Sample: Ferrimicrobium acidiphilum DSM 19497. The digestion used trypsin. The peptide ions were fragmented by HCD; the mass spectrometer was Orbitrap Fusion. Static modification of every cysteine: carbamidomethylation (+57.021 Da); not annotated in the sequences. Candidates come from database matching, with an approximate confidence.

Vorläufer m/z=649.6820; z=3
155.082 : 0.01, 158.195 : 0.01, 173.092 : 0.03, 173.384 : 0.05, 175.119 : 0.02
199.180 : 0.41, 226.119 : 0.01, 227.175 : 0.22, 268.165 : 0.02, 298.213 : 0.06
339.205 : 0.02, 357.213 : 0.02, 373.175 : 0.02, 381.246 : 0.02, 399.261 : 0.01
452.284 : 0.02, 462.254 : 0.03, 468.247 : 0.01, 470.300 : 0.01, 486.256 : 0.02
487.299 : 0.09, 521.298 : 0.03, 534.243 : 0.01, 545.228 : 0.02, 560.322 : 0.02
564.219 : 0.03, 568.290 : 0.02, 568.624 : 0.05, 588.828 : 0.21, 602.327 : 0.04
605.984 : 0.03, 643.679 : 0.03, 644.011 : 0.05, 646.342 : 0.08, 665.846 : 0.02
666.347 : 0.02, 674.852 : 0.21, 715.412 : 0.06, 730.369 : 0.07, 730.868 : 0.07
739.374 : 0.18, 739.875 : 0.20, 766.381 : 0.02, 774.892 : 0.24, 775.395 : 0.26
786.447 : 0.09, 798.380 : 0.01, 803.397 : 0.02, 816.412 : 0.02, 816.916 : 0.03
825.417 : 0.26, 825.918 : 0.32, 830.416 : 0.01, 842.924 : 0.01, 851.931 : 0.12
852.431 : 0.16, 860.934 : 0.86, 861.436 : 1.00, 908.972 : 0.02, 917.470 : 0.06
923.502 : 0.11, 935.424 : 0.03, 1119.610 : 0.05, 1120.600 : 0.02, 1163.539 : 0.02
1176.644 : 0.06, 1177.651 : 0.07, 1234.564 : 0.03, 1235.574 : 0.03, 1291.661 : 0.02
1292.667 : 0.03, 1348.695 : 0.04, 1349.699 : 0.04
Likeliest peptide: IIATAEGN[+0.9840]GPVHALDQALR (firm, 99%)
Mods: deamidation on N8
Intensity explained: 90%
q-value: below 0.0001
From protein: Citramalate synthase (leuA2, A0A0D8FW24)
Protein positions: 388-406
Stretches of unproven order: P10-V11, Q16-A17
Marked peaks: 175.119 -> y1, 487.299 -> y4, 602.327 -> y5, 715.412 -> y6, 786.447 -> y7, 923.502 -> y8, 462.254 -> y8^2, 560.322 -> y10^2, 1176.644 -> y11, 588.828 -> y11^2, 646.342 -> y12^2, 1348.695 -> y13, 674.852 -> y13^2, 739.374 -> y14^2, 774.892 -> y15^2, 825.417 -> y16^2, 860.934 -> y17^2, 917.470 -> y18^2, 227.175 -> b2, 298.213 -> b3, 399.261 -> b4, 470.300 -> b5, 730.868 -> b15^2, 830.416 -> b17^2, 665.846 -> y13-H2O^2, 730.369 -> y14-H2O^2, 766.381 -> y15-NH3^2, 816.412 -> y16-H2O^2, 851.931 -> y17-H2O^2, 908.972 -> y18-NH3^2, 381.246 -> b4-H2O, 452.284 -> b5-H2O, 199.180 -> a2, 643.679 -> p-H2O^3, 644.011 -> p-NH3^3, 155.082 -> GP internal, 173.092 -> AT internal, 357.213 -> IATA internal, 666.347 -> y13-H2O^2 iso1, 739.875 -> y14^2 iso1, 775.395 -> y15^2 iso1, 816.916 -> y16-H2O^2 iso1, 825.918 -> y16^2 iso1, 852.431 -> y17-H2O^2 iso1, 861.436 -> y17^2 iso1, 1177.651 -> y11 iso1, 1349.699 -> y13 iso1